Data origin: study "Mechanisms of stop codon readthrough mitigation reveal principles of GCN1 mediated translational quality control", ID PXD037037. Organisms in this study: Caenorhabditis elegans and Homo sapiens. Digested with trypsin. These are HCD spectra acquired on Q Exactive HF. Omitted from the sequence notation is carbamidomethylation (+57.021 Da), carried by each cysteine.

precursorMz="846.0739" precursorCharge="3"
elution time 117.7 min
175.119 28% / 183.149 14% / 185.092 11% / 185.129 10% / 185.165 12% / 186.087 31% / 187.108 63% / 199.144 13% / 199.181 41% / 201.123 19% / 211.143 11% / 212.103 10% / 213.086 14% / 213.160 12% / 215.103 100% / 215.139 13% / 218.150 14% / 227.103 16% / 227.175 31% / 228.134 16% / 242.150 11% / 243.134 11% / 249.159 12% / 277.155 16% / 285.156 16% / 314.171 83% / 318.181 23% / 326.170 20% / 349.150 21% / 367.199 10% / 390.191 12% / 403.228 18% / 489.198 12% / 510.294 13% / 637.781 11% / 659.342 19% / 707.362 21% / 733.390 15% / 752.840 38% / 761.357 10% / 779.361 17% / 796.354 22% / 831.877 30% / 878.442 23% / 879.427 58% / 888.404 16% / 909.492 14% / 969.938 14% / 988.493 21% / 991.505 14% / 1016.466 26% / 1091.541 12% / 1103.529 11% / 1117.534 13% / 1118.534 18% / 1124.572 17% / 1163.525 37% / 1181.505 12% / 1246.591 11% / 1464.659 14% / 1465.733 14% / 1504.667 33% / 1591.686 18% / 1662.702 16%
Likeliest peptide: DVVVGQYIASPEFDHPEASQGYK (probable, 90%)
Precursor mass error: +3.2 ppm; Explained intensity: 42%; Bonds covered: 10 of 22; Taxon: Caenorhabditis elegans; Measured neutral mass: 2535.200 Da; Residues the ladder does not order: D1-V2, V4-Q6, P11-D14, P16-Q20, G21-K23
Matched peaks: 215.103 -> b2, 314.171 -> b3, 187.108 -> a2, 879.427 -> y8, 752.840 -> y13^2, 1504.667 -> y13, 831.877 -> y15^2, 1016.466 -> y9, 796.354 -> y14^2, 349.150 -> int GQY, 1591.686 -> y14, 888.404 -> y16^2, 285.156 -> int VGQ, 969.938 -> y17^2, 489.198 -> int PEFD, 1103.529 -> y20-NH3^2, 367.199 -> y3